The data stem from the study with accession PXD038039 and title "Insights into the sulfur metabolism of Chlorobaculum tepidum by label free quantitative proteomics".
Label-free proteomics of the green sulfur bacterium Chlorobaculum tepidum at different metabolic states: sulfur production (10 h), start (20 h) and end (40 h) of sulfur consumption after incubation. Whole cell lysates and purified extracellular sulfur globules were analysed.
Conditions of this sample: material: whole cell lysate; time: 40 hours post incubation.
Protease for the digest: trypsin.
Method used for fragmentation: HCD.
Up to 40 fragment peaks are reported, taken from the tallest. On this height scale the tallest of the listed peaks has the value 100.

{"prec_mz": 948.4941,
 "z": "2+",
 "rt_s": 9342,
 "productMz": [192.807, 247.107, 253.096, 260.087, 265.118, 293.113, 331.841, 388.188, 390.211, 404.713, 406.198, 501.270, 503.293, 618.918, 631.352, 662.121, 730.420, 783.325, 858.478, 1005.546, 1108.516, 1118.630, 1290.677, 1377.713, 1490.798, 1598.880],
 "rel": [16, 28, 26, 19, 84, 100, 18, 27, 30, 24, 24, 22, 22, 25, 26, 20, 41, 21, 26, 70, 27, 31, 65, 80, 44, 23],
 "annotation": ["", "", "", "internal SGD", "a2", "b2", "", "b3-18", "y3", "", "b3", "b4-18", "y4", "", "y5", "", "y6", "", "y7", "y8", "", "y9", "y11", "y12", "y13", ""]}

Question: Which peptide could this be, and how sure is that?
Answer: EYILSGDIFQVQISQR [very strong, 99%]

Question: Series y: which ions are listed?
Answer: y3, y4, y5, y6, y7, y8, y9, y11, y12 and y13.

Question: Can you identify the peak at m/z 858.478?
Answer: For m/z 858.478, the assignment is y7: the last 7 residues (QVQISQR), charge 1+.